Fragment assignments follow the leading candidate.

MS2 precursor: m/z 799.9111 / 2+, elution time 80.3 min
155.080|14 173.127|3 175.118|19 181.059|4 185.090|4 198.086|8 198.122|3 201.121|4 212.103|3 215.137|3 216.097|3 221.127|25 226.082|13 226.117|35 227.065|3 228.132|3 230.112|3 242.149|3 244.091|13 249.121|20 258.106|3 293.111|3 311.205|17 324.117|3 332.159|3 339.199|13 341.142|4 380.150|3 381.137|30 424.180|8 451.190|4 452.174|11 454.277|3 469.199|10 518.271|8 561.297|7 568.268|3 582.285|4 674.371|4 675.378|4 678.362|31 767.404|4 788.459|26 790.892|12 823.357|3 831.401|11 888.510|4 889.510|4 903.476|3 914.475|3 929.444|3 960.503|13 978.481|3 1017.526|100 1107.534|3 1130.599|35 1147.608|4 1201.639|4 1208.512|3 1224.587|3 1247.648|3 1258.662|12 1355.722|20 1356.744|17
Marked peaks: {"y1 +R": 175.118, "y7": 788.459, "y8 +D": 903.476, "y9 +G": 960.503, "y10 +G": 1017.526, "y11 +I": 1130.599, "y12 +A": 1201.639, "y13 +G": 1258.662, "y14 +P": 1355.722, "y14 2+": 678.362, "b2 +QD": 244.091, "b3 +P": 341.142, "b5 +GA": 469.199, "b6 +I": 582.285, "b2-H2O": 226.082, "b2-NH3": 227.065, "b3-NH3": 324.117, "b4-H2O": 380.150, "b4-NH3": 381.137, "b5-H2O": 451.190, "b5-NH3": 452.174, "a2": 216.097, "parent-H2O 2+": 790.892, "PG internal": 155.080, "PGA internal": 226.117, "IGG internal": 228.132, "QL internal": 242.149, "PGAI internal": 339.199}
Rank 1: QDPGAIGGDSTAQLLR
Est. probability: 99%
Modifications: none | Molecular formula: C66H111N21O25 | Theoretical neutral mass: 1597.8060 Da | Matched intensity: 68% | Cleavages seen: 9 of 15 | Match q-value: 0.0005 | Neutral mass: 1597.808 Da | Order not fixed by the main ion series: Q1-D2, S10-L15

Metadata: Proteins were digested with trypsin. The mass spectrometer used was Q Exactive, with HCD as the fragmentation method.